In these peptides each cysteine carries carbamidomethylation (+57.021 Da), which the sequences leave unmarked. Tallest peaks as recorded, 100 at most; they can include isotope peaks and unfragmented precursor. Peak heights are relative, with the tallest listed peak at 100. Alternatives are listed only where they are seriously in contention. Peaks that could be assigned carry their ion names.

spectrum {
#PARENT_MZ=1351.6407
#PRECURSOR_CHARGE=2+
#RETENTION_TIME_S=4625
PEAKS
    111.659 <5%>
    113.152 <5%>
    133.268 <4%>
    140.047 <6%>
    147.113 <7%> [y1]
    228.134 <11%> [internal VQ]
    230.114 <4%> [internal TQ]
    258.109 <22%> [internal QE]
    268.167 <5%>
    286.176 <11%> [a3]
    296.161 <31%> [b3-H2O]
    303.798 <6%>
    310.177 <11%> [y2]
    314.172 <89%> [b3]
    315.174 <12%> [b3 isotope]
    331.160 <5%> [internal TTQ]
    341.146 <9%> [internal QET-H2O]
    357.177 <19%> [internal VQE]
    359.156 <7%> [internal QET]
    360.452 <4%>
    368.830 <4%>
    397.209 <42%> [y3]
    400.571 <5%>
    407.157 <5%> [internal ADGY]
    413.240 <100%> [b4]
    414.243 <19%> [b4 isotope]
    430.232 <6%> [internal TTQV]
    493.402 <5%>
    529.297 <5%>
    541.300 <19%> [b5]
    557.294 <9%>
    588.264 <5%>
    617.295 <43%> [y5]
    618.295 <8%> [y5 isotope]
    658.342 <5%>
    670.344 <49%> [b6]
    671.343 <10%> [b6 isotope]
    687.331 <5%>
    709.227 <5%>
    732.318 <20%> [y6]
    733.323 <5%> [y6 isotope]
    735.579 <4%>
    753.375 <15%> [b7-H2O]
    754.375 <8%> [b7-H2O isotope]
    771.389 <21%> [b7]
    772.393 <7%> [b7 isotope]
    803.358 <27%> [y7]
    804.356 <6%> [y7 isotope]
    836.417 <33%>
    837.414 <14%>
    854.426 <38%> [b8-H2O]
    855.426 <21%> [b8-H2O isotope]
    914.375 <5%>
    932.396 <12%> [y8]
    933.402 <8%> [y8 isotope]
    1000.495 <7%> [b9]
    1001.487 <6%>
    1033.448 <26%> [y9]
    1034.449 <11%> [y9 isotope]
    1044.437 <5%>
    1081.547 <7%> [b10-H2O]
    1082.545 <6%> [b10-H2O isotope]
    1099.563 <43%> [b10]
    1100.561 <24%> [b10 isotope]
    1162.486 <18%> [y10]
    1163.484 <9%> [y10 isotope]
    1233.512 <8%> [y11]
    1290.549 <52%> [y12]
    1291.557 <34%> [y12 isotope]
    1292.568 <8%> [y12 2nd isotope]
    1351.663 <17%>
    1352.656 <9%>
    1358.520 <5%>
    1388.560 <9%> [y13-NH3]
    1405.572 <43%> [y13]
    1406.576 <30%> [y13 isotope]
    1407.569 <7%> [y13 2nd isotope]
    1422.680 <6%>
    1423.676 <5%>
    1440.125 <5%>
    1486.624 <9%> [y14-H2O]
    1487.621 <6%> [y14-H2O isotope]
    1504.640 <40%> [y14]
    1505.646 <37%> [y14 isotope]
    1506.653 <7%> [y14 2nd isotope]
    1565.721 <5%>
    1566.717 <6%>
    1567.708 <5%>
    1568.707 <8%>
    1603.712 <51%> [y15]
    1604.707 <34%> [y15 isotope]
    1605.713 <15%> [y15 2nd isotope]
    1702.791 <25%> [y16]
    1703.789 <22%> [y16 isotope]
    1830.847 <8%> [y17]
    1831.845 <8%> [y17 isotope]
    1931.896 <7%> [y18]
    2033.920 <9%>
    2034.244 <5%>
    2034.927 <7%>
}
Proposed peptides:
1. (ac)-ASIVQETTQVVVDGAETEADGYSYK (99%)
Mods: acetylation on the N-terminus | Monoisotopic mass: 2701.2607 Da | Bond coverage: 21 of 24 | Protein: Uncharacterized protein LOC116306425 isoform X1 (LOC116306425, A0A6P8IYU9)

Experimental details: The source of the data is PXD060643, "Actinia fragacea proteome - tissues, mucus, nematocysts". Species: Actinia fragacea. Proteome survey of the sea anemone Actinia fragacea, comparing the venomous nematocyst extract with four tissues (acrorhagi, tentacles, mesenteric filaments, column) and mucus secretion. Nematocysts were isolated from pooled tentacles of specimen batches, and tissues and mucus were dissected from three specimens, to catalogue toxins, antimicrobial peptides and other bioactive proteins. Sample conditions: extract: SDT buffer protein extract, trypsin digest. Proteins were proteolysed with trypsin. Instrument: Q Exactive HF (fragmentation by HCD).